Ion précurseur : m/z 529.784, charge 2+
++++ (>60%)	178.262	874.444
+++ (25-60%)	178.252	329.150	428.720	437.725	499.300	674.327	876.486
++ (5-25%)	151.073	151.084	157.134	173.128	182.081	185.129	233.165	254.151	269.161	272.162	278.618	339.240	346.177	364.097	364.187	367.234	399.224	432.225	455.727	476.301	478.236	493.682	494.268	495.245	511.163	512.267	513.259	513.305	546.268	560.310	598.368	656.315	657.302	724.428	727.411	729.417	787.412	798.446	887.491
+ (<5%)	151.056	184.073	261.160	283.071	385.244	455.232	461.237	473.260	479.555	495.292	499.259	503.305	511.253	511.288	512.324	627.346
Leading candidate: ALSIQNYHL [firm]
PTMs: none
Explained intensity: 48%
Cleavages seen: 7 of 8
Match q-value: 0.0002
Ion assignments: 157.134 -> a2; 185.129 -> b2; 254.151 -> b3-H2O; 269.161 -> y2; 272.162 -> b3; 329.150 -> y5-NH3++; 367.234 -> b4-H2O; 385.244 -> b4; 428.720 -> y7-H2O++; 432.225 -> y3; 437.725 -> y7++; 455.232 -> b8-H2O++; 455.727 -> b8-NH3++; 494.268 -> y8++; 495.292 -> b5-H2O; 513.305 -> b5; 546.268 -> y4; 627.346 -> b6; 657.302 -> y5-NH3; 674.327 -> y5; 787.412 -> y6; 874.444 -> y7

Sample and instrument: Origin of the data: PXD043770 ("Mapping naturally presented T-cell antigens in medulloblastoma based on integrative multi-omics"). The sample was sourced from Homo sapiens. The sample: material: brain tumor tissue; clinical group: medulloblastoma; extract: HLA class I immunoprecipitation (W6/32). Note that the peptides were measured with no protease digestion. Spectra were acquired by CID fragmentation; the instrument was Orbitrap Fusion Lumos.